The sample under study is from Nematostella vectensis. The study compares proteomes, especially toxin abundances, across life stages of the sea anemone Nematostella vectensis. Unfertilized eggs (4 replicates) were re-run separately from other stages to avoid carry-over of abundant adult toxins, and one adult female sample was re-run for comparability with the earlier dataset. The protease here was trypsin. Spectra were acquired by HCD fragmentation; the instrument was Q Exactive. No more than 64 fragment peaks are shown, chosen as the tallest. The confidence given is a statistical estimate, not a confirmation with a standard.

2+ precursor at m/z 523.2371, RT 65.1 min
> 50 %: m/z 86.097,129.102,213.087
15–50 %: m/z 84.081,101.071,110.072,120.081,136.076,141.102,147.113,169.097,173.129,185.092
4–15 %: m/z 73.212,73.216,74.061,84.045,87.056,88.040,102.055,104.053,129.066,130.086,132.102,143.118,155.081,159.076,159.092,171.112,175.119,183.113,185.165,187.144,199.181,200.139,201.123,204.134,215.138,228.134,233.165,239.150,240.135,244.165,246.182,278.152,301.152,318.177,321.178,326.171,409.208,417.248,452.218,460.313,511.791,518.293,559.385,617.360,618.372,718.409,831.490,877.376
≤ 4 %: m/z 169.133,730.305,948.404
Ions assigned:
m/z 84.081: K-NH3 immonium
m/z 88.040: D immonium
m/z 104.053: M immonium
m/z 120.081: F immonium
m/z 129.102: y1-H2O
m/z 130.086: y1-NH3
m/z 136.076: Y immonium
m/z 141.102: a2
m/z 147.113: y1
m/z 169.097: b2
m/z 321.178: y3
m/z 452.218: y4
m/z 730.305: y6
m/z 877.376: y7
m/z 948.404: y8
ID: PAFYDMSSK
Probability correct: 90%
Modified residues: none
Error: +1.0 ppm
Backbone bonds with an ion: 6 of 8
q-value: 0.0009
Measured neutral mass: 1044.460 Da